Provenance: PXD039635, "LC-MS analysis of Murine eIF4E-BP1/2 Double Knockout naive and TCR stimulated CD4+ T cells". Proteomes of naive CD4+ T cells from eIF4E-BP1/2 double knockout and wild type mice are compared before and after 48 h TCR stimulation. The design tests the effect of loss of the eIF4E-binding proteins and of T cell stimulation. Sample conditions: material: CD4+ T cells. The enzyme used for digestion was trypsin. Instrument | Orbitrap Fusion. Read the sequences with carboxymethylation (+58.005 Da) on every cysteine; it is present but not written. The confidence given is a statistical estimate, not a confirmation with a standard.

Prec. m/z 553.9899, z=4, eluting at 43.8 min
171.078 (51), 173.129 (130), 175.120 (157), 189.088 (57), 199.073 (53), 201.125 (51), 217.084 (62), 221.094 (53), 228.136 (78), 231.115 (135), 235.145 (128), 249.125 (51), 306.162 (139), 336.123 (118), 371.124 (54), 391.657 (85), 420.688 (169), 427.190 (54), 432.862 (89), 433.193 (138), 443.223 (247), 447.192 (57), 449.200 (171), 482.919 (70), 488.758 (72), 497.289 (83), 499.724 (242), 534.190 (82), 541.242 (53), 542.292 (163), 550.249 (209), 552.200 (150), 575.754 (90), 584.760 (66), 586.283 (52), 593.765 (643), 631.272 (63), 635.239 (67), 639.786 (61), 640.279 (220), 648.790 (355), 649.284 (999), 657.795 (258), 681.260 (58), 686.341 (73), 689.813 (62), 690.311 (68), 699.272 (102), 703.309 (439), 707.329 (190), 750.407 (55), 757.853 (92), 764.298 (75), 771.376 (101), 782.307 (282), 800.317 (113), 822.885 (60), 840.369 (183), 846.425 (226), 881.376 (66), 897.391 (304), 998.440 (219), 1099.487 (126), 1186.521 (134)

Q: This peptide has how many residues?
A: A total of 19 residues.

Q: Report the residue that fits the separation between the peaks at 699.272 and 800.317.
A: They sit 101.045 apart, and that matches threonine (T) (residue mass 101.048).

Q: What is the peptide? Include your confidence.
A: YGDSEFTVQSTTGHCVHMR
Match probability: 99%

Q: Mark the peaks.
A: 175.120 [y1], 306.162 [y2], 443.223 [y3], 542.292 [y4], 703.309 [y5], 840.369 [y6], 420.688 [y6 2+], 897.391 [y7], 449.200 [y7 2+], 998.440 [y8], 499.724 [y8 2+], 1099.487 [y9], 550.249 [y9 2+], 1186.521 [y10], 593.765 [y10 2+], 657.795 [y11 2+], 707.329 [y12 2+], 757.853 [y13 2+], 221.094 [b2], 336.123 [b3], 552.200 [b5], 699.272 [b6], 800.317 [b7], 541.242 [y9-H2O 2+], 584.760 [y10-H2O 2+], 648.790 [y11-H2O 2+], 649.284 [y11-NH3 2+], 534.190 [b5-H2O], 681.260 [b6-H2O], 782.307 [b7-H2O], 881.376 [b8-H2O], 171.078 [int(ST-H2O)], 173.129 [int(TV-CO)], 189.088 [int(ST)], 199.073 [int(SE-H2O)], 201.125 [int(TV)], 217.084 [int(SE)], 228.136 [int(VQ)], 231.115 [int(FT-H2O)], 249.125 [int(FT)]